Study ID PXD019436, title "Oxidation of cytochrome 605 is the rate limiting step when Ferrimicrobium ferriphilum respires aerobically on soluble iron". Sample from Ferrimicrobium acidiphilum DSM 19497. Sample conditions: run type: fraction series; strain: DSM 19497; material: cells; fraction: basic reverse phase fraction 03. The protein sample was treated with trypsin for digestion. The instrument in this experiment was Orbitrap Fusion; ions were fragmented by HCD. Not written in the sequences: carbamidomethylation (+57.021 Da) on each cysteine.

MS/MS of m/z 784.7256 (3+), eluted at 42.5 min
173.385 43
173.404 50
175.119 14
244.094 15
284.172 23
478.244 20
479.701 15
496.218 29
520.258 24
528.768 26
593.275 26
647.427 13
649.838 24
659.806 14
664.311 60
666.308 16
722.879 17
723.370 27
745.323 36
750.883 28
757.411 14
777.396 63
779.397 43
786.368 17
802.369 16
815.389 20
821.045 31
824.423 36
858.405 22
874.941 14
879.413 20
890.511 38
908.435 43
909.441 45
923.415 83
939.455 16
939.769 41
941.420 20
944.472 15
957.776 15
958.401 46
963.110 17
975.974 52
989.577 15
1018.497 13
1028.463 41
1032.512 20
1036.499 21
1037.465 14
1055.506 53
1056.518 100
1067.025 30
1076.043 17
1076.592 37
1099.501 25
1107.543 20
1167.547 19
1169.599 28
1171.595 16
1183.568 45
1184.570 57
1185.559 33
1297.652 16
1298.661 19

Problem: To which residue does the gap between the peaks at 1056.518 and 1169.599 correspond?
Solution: The distance between the peaks is 113.081, which fits the residue mass of leucine or isoleucine (L/I), 113.084.

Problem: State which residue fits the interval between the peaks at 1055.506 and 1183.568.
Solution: gap=128.062; residue=glutamine (Q); residue mass=128.059

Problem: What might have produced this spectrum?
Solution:
- FGRPIADNQGIQFMLADMATR	0.99

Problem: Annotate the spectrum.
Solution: y1+ = 175.119, y4+ = 478.244, y5+ = 593.275, y6+ = 664.311, y7+ = 777.396, y8+ = 908.435, y9+ = 1055.506, y10+ = 1183.568, b7+ = 757.411, b10+ = 1056.518, b10++ = 528.768, b11+ = 1169.599, b12+ = 1297.652, b13++ = 722.879, y17-NH3++ = 939.455, b10-NH3++ = 520.258, b14-H2O++ = 779.397, y8+ M+1 = 909.441, y10+ M+1 = 1184.570, b12+ M+1 = 1298.661

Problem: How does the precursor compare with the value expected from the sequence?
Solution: m/z calculated: 784.7244. Resulting error: +1.5 ppm.